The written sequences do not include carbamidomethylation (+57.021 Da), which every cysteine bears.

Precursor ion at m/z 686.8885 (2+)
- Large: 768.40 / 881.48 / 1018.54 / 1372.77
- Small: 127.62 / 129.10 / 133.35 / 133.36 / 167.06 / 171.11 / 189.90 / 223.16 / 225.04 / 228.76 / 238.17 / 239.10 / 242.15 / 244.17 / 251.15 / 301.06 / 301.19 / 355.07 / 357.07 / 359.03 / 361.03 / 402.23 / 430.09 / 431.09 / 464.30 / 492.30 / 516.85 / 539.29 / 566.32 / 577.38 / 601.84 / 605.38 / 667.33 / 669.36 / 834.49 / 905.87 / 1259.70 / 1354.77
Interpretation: LGALHLTQHTGPK
Estimated confidence: 0.99
Formula: C61H101N19O17; Calculated monoisotopic mass: 1371.7623 Da; Precursor mass error: +0.1 ppm; Cleavages seen: 10 of 12; Observed mass: 1371.762 Da
Annotated peaks:
* 129.10 = y1-H2O
* 171.11 = b2
* 223.16 = internal-LH-CO
* 242.15 = b3
* 244.17 = y2
* 251.15 = internal-LH
* 301.19 = y3
* 402.23 = y4
* 464.30 = a5
* 492.30 = b5
* 539.29 = y5
* 566.32 = y10^2
* 577.38 = a6
* 601.84 = y11^2
* 605.38 = b6
* 768.40 = y7
* 834.49 = b8
* 881.48 = y8
* 1018.54 = y9
* 1259.70 = y12
* 1372.77 = p

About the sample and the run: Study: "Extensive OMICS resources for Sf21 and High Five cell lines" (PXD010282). The study's record names Spodoptera frugiperda and Trichoplusia ni. Recorded for this sample: strain: High Five; material: cells; extract: tryptic peptides, high pH reversed-phase prefractionated; method: MaxQuant Andromeda peak list, HCD FTMS. Digested with trypsin. The peak lists were processed by MaxQuant, which moves fragments of known charge to their 1+ m/z.